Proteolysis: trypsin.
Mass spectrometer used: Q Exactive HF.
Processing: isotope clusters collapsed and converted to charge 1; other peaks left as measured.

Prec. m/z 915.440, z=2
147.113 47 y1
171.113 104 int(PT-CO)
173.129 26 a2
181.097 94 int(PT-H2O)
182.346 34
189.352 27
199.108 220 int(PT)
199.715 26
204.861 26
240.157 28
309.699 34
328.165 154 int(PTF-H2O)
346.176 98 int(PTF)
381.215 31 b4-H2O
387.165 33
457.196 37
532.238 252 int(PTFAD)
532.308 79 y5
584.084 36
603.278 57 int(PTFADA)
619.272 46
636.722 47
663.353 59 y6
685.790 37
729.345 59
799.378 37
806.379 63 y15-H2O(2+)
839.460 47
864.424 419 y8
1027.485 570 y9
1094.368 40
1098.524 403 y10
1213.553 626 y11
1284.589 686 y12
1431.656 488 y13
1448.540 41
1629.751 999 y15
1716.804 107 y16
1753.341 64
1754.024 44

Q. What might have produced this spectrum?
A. ISPTFADAYSNMGNTLK
Posterior probability: 99%
Lower-ranked matches: none close

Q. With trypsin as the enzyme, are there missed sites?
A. None were missed.

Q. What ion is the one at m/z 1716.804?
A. The signal at m/z 1716.804 is annotated y16: the last 16 residues (SPTFADAYSNMGNTLK), charge 1+.